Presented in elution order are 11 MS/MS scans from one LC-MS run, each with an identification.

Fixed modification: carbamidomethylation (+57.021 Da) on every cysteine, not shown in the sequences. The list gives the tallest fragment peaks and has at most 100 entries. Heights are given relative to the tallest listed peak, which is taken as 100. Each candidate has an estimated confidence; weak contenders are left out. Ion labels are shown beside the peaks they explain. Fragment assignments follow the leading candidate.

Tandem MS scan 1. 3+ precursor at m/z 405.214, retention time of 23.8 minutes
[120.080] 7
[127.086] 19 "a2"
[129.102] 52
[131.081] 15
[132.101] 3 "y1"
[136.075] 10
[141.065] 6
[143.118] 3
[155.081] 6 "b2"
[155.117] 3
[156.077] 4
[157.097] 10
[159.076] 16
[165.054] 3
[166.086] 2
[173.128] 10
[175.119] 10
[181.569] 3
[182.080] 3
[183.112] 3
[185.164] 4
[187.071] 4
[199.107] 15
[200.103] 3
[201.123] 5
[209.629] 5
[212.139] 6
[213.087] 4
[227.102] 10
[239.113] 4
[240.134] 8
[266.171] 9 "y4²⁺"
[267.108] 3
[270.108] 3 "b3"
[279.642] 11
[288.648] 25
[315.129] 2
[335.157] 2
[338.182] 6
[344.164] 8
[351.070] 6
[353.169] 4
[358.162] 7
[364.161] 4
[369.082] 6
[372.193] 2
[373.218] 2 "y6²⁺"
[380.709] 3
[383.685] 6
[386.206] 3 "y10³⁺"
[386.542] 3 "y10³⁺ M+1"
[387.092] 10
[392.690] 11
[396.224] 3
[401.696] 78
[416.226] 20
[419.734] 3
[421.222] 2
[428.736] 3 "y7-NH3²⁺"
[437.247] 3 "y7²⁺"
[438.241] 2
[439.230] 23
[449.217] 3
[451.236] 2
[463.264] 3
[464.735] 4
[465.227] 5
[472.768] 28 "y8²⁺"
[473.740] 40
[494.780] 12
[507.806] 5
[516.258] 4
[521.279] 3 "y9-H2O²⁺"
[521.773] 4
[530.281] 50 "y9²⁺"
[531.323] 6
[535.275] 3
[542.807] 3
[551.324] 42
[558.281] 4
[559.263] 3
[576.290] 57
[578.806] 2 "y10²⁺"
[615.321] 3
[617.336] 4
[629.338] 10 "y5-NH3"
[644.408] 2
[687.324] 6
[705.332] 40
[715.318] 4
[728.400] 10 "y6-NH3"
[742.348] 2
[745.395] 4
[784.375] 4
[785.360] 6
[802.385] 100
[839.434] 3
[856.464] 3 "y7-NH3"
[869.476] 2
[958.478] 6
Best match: GPDAQVDRSRL - confident
Modifications: none
Intensity explained: 16%
Order not shown by the fragments: V6-D7, R8-R10

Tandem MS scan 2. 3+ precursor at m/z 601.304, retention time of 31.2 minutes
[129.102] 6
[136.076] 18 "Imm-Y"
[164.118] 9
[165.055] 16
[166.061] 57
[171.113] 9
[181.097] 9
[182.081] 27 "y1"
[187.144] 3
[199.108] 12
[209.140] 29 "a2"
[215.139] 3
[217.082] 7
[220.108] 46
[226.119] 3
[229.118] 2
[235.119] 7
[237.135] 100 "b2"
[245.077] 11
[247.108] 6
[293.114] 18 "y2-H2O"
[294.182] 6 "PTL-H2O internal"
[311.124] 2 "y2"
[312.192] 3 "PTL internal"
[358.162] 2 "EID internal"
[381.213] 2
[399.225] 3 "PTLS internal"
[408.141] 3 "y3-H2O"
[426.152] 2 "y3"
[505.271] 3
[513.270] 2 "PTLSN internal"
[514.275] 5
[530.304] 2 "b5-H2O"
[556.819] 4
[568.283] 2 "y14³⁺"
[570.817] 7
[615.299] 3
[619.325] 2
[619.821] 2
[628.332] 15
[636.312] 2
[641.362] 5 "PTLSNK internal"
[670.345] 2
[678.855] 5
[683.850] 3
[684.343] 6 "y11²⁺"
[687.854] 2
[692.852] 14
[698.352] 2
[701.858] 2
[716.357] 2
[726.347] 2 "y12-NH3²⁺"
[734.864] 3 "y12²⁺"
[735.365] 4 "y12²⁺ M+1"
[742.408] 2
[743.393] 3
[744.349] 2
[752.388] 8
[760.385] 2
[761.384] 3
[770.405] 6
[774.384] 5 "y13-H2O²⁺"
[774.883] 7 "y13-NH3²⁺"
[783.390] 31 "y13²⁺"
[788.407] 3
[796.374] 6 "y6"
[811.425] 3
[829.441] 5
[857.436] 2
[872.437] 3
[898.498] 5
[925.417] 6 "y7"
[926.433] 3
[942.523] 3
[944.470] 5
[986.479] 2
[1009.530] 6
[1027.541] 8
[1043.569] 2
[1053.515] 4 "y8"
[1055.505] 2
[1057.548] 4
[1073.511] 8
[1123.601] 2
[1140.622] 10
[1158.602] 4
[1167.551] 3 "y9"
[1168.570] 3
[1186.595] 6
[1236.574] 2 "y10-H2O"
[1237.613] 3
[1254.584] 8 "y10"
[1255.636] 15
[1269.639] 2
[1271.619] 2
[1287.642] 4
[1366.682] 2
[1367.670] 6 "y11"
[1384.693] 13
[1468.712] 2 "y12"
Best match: VHPTLSNKEKEIDEY - confident
Modifications: none
Intensity explained: 42%
Order not shown by the fragments: K10-I12

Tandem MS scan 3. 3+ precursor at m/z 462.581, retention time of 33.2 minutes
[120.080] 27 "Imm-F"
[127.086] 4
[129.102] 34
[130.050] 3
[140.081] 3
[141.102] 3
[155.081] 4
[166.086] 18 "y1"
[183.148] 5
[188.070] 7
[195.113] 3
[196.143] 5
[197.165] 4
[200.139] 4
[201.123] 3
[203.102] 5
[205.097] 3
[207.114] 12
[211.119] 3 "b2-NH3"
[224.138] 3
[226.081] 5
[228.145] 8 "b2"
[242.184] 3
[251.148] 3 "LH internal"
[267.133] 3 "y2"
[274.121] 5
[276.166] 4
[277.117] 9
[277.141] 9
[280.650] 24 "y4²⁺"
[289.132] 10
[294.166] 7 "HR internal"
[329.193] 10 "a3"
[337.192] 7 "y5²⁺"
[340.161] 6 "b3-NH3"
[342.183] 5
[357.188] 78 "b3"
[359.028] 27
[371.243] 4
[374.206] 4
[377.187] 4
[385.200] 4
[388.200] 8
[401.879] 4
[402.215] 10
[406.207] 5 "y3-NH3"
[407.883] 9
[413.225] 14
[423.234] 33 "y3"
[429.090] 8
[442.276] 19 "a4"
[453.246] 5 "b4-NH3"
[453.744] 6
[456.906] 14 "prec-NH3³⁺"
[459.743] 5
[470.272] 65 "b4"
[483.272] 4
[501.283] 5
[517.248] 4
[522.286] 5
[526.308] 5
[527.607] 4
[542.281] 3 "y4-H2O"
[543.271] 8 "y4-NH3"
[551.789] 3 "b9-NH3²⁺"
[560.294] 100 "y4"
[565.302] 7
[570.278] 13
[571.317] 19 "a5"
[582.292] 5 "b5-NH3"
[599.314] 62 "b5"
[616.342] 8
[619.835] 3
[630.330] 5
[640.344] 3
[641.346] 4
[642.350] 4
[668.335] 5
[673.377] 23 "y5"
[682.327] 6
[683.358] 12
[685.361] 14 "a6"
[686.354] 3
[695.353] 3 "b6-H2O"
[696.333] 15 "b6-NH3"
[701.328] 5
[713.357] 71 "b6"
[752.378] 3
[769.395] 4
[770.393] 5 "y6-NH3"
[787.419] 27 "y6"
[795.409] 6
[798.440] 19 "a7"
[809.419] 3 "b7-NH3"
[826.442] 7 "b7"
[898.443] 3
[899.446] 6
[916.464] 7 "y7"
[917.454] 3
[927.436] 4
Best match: RAEIENLHRTF - confident
Modifications: none
Intensity explained: 65%
Order not shown by the fragments: R1-A2

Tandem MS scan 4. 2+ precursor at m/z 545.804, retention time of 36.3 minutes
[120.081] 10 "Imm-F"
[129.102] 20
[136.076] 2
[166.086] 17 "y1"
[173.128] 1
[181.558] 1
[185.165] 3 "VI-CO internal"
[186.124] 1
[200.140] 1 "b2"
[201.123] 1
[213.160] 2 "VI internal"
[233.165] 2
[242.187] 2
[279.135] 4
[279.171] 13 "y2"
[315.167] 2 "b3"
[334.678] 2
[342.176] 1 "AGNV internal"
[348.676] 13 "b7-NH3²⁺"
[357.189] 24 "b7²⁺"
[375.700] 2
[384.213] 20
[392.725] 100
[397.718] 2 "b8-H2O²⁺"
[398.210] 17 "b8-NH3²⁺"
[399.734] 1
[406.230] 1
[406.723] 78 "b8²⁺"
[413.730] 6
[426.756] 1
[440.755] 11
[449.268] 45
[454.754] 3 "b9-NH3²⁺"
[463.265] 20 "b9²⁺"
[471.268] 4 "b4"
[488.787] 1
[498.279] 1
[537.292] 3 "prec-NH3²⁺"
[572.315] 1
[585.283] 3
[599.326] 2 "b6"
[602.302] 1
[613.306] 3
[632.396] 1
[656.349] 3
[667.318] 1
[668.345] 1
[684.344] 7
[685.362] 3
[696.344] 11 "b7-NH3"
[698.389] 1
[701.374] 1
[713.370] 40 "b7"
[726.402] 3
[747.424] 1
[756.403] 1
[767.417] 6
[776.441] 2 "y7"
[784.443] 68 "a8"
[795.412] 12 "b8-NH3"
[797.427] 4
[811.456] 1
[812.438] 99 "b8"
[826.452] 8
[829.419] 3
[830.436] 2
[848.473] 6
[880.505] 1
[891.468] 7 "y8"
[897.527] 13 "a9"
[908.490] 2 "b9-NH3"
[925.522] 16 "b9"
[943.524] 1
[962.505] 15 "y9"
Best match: KADRAGNVIF - confident
Modifications: none
Intensity explained: 63%
Order not shown by the fragments: A5-G6

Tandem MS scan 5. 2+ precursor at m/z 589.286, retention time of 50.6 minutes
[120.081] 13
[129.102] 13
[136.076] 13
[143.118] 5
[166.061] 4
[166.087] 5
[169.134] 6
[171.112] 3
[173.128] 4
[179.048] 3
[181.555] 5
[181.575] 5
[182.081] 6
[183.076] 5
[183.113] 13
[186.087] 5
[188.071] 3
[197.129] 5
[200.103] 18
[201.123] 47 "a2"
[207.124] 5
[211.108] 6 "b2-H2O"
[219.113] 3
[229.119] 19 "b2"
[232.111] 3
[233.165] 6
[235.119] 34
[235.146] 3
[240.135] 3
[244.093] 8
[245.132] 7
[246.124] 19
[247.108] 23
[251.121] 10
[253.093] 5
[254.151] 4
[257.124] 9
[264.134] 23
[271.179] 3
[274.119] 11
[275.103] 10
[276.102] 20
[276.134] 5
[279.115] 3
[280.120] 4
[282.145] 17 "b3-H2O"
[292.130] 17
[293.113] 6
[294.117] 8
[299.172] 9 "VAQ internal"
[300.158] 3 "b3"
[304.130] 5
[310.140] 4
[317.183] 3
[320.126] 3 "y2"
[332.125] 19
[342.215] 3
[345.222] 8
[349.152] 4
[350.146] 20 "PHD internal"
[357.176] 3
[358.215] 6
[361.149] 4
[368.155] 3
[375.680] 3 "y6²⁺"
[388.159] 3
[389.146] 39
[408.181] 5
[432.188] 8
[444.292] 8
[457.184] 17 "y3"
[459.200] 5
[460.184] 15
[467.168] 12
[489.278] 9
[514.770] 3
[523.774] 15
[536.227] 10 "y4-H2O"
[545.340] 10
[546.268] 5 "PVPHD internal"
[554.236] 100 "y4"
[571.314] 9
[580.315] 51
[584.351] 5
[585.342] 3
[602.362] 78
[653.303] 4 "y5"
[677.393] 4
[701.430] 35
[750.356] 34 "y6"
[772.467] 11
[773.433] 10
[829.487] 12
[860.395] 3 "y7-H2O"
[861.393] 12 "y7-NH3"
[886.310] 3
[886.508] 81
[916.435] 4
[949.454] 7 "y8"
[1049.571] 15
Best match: EVAQPVPHDW - confident
Modifications: none
Intensity explained: 26%
Order not shown by the fragments: E1-V2, D9-W10

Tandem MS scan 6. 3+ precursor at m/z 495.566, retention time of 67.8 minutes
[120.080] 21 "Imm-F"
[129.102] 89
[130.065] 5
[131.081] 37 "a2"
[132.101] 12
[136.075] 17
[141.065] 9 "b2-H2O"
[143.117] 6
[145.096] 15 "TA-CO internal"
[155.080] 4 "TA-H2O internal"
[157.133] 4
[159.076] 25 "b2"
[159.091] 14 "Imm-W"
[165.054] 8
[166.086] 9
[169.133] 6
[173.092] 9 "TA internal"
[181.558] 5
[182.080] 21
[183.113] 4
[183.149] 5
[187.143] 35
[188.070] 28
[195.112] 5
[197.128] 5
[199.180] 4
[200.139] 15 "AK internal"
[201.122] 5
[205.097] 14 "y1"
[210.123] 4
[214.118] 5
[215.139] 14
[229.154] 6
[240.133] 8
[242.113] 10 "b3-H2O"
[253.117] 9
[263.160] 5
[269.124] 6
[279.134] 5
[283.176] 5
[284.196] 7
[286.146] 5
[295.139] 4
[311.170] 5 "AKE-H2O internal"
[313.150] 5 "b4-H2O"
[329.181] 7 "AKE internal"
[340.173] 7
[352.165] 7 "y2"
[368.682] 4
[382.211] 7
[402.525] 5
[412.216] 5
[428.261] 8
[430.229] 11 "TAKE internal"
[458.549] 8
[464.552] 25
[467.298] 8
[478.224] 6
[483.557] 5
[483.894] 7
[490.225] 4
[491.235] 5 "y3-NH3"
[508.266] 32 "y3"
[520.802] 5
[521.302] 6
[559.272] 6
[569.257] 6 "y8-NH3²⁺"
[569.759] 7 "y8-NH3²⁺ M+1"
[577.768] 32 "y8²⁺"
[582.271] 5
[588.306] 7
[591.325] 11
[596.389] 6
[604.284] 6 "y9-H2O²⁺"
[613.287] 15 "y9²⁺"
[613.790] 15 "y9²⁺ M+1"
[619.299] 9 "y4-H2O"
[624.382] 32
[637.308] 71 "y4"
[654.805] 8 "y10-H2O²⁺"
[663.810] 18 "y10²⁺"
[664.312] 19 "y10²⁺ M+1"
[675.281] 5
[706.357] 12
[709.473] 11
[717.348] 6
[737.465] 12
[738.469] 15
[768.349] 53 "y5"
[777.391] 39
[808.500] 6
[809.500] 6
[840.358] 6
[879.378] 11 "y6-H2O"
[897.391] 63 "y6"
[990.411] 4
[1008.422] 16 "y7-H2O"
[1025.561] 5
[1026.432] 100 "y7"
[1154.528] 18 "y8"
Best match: GTTAKEEMERFW - confident
Modifications: none
Intensity explained: 52%
Order not shown by the fragments: G1-T2

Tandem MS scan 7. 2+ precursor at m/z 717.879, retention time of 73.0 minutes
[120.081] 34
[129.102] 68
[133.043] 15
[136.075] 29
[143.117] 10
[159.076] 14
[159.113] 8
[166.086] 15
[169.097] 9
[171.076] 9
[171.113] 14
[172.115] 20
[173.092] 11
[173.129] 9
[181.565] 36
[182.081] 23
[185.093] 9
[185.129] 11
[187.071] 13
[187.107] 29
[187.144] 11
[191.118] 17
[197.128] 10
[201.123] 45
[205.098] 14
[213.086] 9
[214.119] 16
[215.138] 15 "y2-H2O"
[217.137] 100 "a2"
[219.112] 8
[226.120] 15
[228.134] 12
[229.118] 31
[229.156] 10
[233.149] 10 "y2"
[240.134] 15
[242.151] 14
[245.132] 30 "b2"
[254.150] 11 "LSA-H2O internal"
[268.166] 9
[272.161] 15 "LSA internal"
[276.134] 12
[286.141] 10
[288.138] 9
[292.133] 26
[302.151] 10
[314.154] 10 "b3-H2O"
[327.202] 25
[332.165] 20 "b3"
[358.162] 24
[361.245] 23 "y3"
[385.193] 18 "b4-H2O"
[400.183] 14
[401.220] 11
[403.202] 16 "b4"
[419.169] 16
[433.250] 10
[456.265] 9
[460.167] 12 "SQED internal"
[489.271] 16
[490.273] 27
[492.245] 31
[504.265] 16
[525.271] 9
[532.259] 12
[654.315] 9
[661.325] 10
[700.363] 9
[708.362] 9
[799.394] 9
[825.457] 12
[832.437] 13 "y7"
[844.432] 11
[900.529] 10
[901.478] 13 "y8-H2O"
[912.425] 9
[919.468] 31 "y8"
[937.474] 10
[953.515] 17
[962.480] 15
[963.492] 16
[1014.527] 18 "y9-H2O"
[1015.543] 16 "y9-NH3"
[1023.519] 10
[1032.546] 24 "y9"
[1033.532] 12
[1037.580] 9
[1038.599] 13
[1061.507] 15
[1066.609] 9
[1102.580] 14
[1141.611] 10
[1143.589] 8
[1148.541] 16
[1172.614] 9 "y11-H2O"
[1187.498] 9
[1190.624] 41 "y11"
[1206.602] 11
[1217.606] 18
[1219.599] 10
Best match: MLSALSQEDVKTL - confident
Modifications: none
Intensity explained: 27%
Order not shown by the fragments: M1-L2, Q7-V10, T12-L13

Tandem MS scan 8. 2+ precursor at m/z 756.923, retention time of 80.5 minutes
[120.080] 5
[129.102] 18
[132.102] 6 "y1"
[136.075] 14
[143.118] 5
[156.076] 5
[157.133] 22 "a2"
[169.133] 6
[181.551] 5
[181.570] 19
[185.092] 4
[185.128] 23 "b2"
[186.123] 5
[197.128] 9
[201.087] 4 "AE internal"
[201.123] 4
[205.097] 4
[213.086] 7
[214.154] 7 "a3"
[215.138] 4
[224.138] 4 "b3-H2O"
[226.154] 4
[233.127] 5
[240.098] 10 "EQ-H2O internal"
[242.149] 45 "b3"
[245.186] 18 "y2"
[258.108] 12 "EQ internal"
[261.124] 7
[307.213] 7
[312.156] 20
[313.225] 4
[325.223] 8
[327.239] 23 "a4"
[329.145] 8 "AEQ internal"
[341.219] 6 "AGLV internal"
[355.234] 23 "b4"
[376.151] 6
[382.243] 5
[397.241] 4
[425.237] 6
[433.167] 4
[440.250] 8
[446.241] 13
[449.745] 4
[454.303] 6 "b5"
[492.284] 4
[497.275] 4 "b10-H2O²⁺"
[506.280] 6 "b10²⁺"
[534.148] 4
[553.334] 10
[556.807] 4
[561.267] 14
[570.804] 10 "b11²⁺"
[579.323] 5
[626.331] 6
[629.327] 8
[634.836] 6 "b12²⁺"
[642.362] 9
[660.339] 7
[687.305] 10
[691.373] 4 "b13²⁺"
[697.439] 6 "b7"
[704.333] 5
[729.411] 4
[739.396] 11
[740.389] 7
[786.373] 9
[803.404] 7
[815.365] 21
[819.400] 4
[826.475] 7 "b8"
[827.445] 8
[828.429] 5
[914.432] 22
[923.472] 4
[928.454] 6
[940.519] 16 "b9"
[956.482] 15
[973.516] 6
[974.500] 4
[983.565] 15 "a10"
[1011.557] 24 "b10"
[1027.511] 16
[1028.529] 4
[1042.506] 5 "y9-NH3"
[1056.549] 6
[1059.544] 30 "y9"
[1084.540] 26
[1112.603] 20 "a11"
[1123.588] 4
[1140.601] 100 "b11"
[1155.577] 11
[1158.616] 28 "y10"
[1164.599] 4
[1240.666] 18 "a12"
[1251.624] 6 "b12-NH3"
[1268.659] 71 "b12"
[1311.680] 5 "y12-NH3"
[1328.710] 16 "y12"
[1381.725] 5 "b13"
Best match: LAGLVSRENAEQLL - confident
Modifications: none
Intensity explained: 55%
Order not shown by the fragments: L1-A2, S6-R7

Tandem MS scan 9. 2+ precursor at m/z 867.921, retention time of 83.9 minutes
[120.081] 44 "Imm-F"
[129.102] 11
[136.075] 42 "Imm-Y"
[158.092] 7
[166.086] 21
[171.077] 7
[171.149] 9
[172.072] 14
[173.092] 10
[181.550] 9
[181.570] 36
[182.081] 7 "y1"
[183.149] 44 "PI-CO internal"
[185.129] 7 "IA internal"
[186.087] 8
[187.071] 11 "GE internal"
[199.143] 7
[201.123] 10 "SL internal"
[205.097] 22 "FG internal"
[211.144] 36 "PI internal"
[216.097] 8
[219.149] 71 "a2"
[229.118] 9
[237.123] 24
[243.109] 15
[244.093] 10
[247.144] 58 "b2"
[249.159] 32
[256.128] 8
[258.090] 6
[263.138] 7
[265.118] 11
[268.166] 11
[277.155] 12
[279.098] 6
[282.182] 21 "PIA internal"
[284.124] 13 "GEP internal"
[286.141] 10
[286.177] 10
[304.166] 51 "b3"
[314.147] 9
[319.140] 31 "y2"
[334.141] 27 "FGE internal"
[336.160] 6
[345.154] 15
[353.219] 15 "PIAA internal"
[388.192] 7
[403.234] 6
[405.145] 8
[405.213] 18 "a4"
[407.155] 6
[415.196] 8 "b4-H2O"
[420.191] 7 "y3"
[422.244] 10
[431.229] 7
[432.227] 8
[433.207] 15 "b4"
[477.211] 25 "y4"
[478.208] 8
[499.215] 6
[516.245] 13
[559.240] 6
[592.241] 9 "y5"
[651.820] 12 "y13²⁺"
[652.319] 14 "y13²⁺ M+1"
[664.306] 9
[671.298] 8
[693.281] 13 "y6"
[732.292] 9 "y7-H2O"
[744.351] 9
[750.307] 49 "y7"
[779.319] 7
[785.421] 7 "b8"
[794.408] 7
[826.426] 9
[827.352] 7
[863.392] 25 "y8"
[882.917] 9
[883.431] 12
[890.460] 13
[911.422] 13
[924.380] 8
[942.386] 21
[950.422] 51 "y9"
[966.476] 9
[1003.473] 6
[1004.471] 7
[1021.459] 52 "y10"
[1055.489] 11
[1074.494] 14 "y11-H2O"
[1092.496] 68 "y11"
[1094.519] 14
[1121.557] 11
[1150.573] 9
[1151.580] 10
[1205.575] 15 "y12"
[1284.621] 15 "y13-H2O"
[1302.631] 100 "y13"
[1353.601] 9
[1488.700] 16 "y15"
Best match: VFGEPIAASLGTDGTHY - confident
Modifications: none
Intensity explained: 62%
Order not shown by the fragments: V1-F2

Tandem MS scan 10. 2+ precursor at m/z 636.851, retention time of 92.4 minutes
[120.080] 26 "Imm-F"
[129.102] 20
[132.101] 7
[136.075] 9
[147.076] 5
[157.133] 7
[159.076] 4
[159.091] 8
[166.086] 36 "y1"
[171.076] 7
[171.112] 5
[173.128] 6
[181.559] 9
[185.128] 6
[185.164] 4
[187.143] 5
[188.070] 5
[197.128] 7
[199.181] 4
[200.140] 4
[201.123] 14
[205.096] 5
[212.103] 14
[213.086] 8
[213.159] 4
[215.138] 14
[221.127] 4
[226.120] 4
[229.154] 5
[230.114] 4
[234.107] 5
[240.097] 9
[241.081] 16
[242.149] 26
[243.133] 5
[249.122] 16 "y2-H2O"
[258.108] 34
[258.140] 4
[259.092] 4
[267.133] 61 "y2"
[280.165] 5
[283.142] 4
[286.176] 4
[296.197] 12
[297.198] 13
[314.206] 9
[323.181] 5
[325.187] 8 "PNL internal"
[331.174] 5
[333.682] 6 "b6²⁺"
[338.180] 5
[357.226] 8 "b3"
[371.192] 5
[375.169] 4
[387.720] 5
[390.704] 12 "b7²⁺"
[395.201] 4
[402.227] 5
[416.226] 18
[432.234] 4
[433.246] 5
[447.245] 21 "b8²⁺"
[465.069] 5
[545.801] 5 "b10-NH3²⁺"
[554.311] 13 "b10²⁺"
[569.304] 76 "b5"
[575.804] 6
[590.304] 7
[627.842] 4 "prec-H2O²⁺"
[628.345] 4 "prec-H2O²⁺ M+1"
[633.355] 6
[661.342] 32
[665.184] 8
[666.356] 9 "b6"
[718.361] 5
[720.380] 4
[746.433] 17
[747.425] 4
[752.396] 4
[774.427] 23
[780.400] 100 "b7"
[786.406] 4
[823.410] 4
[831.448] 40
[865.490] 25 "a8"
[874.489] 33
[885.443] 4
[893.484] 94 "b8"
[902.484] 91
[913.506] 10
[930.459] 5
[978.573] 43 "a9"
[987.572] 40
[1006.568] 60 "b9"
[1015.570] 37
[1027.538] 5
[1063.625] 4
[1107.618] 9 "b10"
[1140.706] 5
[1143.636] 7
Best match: RSLPDPNLITF - confident
Modifications: none
Intensity explained: 44%
Order not shown by the fragments: R1-L3, P4-D5

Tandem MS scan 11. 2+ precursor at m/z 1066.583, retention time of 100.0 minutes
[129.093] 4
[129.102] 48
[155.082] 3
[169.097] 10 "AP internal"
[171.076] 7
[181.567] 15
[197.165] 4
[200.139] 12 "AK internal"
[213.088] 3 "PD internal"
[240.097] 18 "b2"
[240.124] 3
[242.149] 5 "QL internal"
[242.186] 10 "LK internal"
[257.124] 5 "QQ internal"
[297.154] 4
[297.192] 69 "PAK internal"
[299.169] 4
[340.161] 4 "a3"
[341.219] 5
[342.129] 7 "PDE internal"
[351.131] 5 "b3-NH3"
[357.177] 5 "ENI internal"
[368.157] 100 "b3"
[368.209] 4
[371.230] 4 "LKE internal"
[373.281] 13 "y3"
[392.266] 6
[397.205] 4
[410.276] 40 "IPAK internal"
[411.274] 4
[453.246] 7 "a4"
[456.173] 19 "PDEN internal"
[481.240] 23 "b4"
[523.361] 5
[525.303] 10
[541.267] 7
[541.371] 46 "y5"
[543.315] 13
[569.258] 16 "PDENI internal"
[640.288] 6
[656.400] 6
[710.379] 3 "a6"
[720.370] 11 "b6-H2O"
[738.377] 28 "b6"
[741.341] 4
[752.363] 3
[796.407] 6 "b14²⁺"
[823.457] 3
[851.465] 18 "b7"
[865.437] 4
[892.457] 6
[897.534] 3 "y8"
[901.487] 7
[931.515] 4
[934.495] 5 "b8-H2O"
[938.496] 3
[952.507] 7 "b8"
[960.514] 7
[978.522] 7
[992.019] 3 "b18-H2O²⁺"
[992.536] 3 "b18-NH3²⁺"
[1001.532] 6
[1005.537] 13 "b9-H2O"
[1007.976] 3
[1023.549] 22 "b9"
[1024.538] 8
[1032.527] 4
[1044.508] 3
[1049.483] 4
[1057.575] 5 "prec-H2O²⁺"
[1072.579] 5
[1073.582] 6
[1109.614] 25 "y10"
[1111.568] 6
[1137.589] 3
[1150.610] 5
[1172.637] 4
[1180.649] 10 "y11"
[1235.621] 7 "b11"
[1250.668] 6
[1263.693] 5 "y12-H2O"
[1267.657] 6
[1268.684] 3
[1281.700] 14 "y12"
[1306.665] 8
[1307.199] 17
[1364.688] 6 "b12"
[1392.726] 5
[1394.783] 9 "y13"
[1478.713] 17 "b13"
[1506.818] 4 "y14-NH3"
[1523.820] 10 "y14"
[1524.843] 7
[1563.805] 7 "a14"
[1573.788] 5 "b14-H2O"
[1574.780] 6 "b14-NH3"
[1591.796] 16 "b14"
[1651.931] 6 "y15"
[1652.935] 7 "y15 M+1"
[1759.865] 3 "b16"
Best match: (pyro)-QQQLKELTAPDENIPAKIL - confident
Modifications: cyclisation to pyroglutamate on the N-terminus
Intensity explained: 69%
Order not shown by the fragments: Q1-Q2, P10-D11, P15-A16, K17-L19

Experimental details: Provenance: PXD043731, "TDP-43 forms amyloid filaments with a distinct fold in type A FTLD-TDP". Material from Homo sapiens was analysed. The enzyme used for digestion was chymotrypsin. Precursors were fragmented using HCD; instrument: Orbitrap Eclipse.